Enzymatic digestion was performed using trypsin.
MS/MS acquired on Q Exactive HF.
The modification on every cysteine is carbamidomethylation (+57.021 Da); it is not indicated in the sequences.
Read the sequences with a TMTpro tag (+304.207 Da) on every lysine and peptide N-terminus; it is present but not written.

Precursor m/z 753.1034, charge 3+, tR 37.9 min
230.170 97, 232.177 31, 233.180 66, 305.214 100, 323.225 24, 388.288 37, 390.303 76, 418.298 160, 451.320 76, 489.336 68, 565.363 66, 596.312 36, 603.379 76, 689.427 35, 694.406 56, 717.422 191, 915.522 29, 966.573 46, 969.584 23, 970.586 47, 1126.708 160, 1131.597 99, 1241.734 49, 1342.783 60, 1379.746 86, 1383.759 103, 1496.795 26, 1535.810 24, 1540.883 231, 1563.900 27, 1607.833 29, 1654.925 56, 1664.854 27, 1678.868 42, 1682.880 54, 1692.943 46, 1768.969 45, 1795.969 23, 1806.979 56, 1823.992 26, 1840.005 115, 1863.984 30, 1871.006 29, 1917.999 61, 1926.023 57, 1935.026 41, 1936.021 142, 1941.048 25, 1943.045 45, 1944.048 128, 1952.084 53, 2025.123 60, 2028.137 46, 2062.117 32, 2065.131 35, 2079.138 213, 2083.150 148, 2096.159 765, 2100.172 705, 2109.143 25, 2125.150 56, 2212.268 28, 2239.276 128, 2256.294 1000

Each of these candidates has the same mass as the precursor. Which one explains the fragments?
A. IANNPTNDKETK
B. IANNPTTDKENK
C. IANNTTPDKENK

Chosen: B (IANNPTTDKENK).

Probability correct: 0.99
Matched peaks: cleaved tag 305.214 | a1 390.303 | b1 418.298 | y1 451.320 | b2 489.336 | y2 565.363 | b3 603.379 | a4 689.427 | y3 694.406 | b4 717.422 | b6 915.522 | y4 1126.708 | b8 1131.597 | y5 1241.734 | y6 1342.783 | y8 1540.883 | b9 1563.900 | y9 1654.925 | b10 1692.943 | y10 1768.969 | b11 1806.979 | y11 1840.005